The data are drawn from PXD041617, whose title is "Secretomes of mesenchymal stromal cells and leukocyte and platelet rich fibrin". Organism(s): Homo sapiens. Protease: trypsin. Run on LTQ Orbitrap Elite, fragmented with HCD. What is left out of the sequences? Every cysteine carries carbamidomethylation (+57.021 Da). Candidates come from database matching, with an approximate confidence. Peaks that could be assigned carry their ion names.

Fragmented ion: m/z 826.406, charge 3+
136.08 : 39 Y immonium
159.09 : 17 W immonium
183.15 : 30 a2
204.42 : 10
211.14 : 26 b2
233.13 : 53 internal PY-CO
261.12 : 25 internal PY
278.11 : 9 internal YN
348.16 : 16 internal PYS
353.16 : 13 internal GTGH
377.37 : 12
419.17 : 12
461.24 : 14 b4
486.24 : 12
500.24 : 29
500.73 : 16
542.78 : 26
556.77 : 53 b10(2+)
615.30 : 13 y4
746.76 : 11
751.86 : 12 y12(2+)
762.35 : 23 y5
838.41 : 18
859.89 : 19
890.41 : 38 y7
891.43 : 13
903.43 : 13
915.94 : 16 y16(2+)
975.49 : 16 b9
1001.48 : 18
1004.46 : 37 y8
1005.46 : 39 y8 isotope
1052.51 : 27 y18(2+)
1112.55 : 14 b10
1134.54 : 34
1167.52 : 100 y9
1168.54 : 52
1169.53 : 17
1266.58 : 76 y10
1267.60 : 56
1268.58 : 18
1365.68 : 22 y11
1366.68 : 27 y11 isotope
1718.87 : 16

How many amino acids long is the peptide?
21 residues long.

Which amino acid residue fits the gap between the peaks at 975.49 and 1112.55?
Between the peaks lies a gap of 137.06, matching histidine (H), for which the residue mass is 137.06.

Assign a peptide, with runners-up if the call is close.
LPYSWIGTGHVVYNGAFYYNR, probability 0.99